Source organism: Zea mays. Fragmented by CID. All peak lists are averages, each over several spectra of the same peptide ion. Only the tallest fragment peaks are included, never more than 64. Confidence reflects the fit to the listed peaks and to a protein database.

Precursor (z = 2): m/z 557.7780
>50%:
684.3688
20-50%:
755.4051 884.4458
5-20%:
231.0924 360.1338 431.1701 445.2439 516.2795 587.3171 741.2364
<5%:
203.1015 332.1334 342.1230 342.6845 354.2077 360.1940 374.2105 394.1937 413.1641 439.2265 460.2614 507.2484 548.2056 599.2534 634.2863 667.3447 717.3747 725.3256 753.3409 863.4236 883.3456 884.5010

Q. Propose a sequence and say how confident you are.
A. TEEAPAAAAGAR
Match probability: 99%

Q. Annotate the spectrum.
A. a2 (203.1015) | b2 (231.0924) | b3-H2O (342.1230) | y8 2+ (342.6845) | b3 (360.1338) | y4 (374.2105) | b4-H2O (413.1641) | b4 (431.1701) | internal PAAAAG (439.2265) | y5 (445.2439) | y11 2+ (507.2484) | y6 (516.2795) | y7 (587.3171) | b6 (599.2534) | y8-NH3 (667.3447) | y8 (684.3688) | y9 (755.4051) | y10 (884.4458)

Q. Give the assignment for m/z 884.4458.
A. The annotation at m/z 884.4458 is y10, which stands for the last 10 residues (EAPAAAAGAR), charge 1+.

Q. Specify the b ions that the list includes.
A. b2, b3, b4 and b6.

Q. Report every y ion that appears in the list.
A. y4, y5, y6, y7, y8, y9, y10 and y11.